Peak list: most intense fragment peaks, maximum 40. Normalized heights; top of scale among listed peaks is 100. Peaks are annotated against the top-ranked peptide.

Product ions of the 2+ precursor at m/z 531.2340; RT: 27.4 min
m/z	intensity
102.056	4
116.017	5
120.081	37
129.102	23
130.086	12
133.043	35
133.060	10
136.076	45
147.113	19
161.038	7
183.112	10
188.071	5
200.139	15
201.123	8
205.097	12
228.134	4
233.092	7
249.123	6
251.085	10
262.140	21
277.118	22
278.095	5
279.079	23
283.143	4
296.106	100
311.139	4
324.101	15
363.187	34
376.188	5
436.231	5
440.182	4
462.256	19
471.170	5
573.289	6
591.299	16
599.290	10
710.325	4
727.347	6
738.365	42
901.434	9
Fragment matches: 147.113: y1, 262.140: y2, 363.187: y3, 462.256: y4, 591.299: y5, 738.365: y6, 901.434: y7, 324.101: b2, 471.170: b3, 129.102: y1-H2O, 130.086: y1-NH3, 573.289: y5-H2O, 133.043: a1, 296.106: a2, 183.112: int. VT-H2O, 201.123: int. VT, 249.123: int. FE-CO, 277.118: int. FE, 283.143: int. YF-CO, 311.139: int. YF, 376.188: int. FEV, 440.182: int. YFE, 102.056: Imm-E, 120.081: Imm-F, 136.076: Imm-Y
Candidate sequences:
1. C(+57.02)YFEVTDK [near certain]
PTMs: carbamidomethylation on C1
Chemical formula: C47H68N10O16S
Precursor error: -0.1 ppm
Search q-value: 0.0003
Precursor neutral mass: 1060.453 Da
Order not fixed by the main ion series: none

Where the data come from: Digestion protease: trypsin. Acquisition details: instrument Q Exactive HF, fragmentation HCD.